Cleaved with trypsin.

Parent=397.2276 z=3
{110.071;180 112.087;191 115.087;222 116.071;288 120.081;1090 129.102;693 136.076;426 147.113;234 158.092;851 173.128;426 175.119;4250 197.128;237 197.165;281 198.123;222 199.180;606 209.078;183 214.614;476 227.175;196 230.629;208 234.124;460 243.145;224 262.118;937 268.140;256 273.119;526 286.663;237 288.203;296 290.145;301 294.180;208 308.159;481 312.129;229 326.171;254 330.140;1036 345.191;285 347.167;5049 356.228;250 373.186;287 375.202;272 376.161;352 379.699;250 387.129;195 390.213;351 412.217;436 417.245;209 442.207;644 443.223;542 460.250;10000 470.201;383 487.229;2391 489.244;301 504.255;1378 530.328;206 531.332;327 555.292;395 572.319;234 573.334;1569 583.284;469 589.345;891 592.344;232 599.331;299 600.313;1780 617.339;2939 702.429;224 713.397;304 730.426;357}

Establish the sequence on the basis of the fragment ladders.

Precursor (3+) at m/z 397.2276: neutral mass 1188.661 Da.

y series | from C-terminus | start H2O + H+ (19.018):
y1 175.119: +156.101 = R
y2 290.145: +115.026 = D
y3 347.167: +57.022 = G
y4 460.250: +113.083 = L/I
y5 573.334: +113.084 = L/I
Delta (MH+ - last y): 616.33 = a gap that this step does not resolve

b ladder, starting at 1.007 for a proton, read from the N-terminus:
b2 243.145: +242.138 = a mass that would fit E + L/I, or K + N
b3 390.213: +147.068 = F
b4 504.255: +114.042 = N
b5 617.339: +113.084 = L/I
b6 730.426: +113.087 = L/I

Combined: [242.138]FNLLLGDR. These steps give only the mass of each gap. Read L as L or I.

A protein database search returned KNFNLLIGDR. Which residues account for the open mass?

242.138 Da is KN, whose residues add up to 242.138.
The whole peptide comes to 1188.662 Da, against 1188.661 measured.

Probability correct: 99%
Fragment annotation:
immonium R-NH3	112.087
immonium F	120.081
y1-NH3	158.092
y1	175.119
internal LL-CO	199.180
internal LL	227.175
y4^2+	230.629
internal NF-CO	234.124
b2	243.145
internal NF	262.118
y2-NH3	273.119
y2	290.145
y3-NH3	330.140
y3	347.167
b3-NH3	373.186
internal FNL	375.202
internal NFN	376.161
b3	390.213
y4-NH3	443.223
y4	460.250
b4-NH3	487.229
internal NFNL	489.244
b4	504.255
y5	573.334
a5	589.345
b5-H2O	599.331
b5-NH3	600.313
b5	617.339
a6	702.429
b6-NH3	713.397
b6	730.426